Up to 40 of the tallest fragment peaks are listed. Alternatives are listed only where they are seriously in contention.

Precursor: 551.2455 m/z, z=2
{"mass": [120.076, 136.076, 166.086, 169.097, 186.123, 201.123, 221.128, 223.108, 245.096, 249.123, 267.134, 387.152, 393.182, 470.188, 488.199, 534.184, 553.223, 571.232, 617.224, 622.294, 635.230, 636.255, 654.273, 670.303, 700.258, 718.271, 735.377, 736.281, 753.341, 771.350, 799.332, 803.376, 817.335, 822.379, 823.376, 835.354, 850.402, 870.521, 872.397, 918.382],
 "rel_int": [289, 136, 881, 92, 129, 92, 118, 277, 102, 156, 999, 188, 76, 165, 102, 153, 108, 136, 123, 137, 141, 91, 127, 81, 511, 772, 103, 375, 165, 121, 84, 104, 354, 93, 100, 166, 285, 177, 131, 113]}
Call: M(+15.99)PSSDTTVTF
Match probability: 0.95
Could also be: none
Modifications: oxidation on M1
Protein match: Mitogen-activated protein kinase kinase kinase 1 (MAP3K1, Q13233)
Taxon: Homo sapiens
Observed mass: 1100.476 Da
Explained peaks: y1 (166.086), internal TV (201.123), b2 (245.096), y2-H2O (249.123), y2 (267.134), internal PSSD (387.152), b5-CH4SO (470.188), internal PSSDT (488.199), b5 (534.184), b6-CH4SO (571.232), b6-H2O (617.224), b6 (635.230), b7-H2O (718.271), b7 (736.281), b8-CH4SO (771.350), b8-H2O (817.335), b8 (835.354), b9-CH4SO (872.397), b9-H2O (918.382)

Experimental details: The sample comes from Homo sapiens. The sample: strain: C1R.B*35:01; material: B-lymphoblastoid cells; genotype: transfected with HLA-B*35:01; treatment: uninfected; extract: HLA class I peptides immunopurified with W6/32 antibody; fraction: pool 7. The peptides were analyzed without enzymatic digestion. Measured on Q Exactive.